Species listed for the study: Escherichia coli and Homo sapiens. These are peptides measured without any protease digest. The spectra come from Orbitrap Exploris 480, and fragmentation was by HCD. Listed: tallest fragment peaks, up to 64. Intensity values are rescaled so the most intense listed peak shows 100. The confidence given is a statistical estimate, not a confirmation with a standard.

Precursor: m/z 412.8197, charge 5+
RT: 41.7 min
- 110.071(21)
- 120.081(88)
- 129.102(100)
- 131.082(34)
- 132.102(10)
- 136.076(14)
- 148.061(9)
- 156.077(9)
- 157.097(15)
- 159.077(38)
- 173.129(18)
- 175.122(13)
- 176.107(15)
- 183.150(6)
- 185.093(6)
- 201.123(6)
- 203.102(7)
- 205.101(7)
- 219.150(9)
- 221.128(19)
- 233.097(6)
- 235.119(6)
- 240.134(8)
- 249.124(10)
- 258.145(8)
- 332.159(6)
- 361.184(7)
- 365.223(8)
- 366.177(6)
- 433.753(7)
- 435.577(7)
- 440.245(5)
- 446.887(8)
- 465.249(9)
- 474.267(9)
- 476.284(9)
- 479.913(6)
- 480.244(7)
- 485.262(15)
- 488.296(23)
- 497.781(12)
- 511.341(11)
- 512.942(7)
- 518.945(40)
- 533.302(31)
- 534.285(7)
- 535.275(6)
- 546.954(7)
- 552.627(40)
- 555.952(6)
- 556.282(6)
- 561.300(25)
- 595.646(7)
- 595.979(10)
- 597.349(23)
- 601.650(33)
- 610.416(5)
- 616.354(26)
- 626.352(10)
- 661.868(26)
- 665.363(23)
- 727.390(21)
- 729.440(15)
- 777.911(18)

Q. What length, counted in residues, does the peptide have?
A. Peptide length = 20 residues.

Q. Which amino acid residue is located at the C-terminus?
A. R, arginine.

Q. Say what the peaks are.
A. y1 = 175.122, y5 = 488.296, y6 = 616.354, y7 = 729.440, y7++ = 365.223, y8++ = 433.753, y10++ = 497.781, y11++ = 533.302, y12++ = 597.349, y13++ = 661.868, y14++ = 727.390, y14+++ = 485.262, y15++ = 777.911, y15+++ = 518.945, y16+++ = 552.627, y17+++ = 601.650, b2 = 159.077, b3 = 258.145, b3-H2O = 240.134, a2 = 131.082, internal GV-CO = 129.102, internal GV = 157.097, internal TT-H2O = 185.093, internal TT = 203.102, internal TM-CO = 205.101, internal FT-CO = 221.128, internal TM = 233.097, internal FT = 249.124, Imm-H = 110.071, Imm-F = 120.081

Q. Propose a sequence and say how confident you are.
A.
* TGVFTTMEKAGAHLQGGAKR | 99%